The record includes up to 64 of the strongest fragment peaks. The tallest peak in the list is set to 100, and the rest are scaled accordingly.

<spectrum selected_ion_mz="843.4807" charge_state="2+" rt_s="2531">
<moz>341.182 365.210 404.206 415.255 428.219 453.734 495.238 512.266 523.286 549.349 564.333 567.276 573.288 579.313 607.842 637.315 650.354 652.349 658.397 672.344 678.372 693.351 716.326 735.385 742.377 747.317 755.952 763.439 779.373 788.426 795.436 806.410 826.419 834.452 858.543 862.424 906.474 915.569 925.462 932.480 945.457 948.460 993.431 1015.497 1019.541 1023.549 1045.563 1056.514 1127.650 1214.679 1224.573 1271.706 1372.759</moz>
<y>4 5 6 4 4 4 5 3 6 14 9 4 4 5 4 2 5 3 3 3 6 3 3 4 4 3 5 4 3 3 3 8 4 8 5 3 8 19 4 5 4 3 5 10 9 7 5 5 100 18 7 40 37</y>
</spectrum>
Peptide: VTLTGSPDGPLVALAFK
Est. probability: 0.99
Elemental formula: C78H128N18O23 | Matched intensity: 59% | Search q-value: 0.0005 | Neutral mass: 1684.947 Da | Order not shown by the fragments: V1-L3, P7-D8, L11-V12, A13-K17
Explained peaks: 549.349 is y5, 858.543 is y8, 915.569 is y9, 1127.650 is y11, 564.333 is y11^2, 1214.679 is y12, 607.842 is y12^2, 1271.706 is y13, 1372.759 is y14, 415.255 is b4, 925.462 is b10, 678.372 is y14-NH3^2, 579.313 is int PDGPLV

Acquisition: Taxonomy: Arabidopsis thaliana. The sample: strain: Col-0; time: 2.5 weeks growth; medium: soil, 16 hour photoperiod. The protein sample was treated with trypsin for digestion. The peptides were measured on Q Exactive.